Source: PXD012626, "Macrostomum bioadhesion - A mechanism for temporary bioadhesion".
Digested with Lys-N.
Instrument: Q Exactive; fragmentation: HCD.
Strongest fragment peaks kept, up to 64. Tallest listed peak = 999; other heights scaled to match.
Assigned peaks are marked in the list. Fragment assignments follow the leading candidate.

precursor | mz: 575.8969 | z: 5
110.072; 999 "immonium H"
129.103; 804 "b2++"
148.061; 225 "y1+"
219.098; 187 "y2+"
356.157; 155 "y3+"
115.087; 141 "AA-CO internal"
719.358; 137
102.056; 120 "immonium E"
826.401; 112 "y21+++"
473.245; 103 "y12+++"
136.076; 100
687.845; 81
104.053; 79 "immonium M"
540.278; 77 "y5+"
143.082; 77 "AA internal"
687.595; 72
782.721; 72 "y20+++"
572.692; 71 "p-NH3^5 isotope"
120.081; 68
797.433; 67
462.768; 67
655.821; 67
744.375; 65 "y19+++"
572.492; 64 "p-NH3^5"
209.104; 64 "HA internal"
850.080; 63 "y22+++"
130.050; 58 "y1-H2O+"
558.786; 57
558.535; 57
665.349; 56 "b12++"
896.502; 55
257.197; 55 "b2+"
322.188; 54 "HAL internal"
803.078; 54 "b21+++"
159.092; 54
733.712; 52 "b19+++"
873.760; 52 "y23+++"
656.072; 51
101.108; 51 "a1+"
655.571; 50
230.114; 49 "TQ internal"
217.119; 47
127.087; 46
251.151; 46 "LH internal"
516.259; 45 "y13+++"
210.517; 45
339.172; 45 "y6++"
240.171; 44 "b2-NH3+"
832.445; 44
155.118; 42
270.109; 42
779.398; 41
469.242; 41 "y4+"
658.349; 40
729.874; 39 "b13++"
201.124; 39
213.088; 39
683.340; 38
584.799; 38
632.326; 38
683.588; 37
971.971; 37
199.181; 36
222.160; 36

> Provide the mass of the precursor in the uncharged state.
Neutral mass = 5 × (m/z − 1.00728) = 2874.448 Da.

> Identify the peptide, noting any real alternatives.
#1 KKAAMDTQRLADEVRVEQEHALHAE	0.99
Likely co-fragmented peptide: KHVVFGEVISGDDVVK/3 at m/z 576.65, with 632.326 -> y6+, 719.358 -> y7+, 797.433 -> b7+, 832.445 -> y8+, 896.502 -> b8+